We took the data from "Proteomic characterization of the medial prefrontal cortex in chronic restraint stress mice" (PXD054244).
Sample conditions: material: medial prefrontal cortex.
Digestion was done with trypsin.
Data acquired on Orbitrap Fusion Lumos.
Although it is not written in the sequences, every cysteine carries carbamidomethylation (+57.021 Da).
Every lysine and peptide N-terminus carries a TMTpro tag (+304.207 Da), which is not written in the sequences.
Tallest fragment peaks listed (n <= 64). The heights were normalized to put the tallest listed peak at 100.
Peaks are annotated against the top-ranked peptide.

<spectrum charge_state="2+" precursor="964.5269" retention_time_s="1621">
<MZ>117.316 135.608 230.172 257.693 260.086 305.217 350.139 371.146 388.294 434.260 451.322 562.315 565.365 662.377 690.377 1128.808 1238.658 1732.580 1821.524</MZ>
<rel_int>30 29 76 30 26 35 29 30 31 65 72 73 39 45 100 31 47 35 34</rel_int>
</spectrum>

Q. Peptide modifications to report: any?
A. No, there is none to report.

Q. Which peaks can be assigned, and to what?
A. 690.377 b3; 562.315 b2; 451.322 y1; 434.260 b1; 662.377 a3; 565.365 y2; 305.217 tag ion; 350.139 int(YEG)

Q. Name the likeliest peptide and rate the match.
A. EQQPYEGNINK
Confidence in the match: confident, 99%

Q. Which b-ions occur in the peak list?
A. b1, b2 and b3.

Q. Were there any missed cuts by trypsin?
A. The peptide contains none.

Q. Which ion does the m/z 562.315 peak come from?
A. It is b2 at m/z 562.315: the first 2 residues (EQ), charge 1+.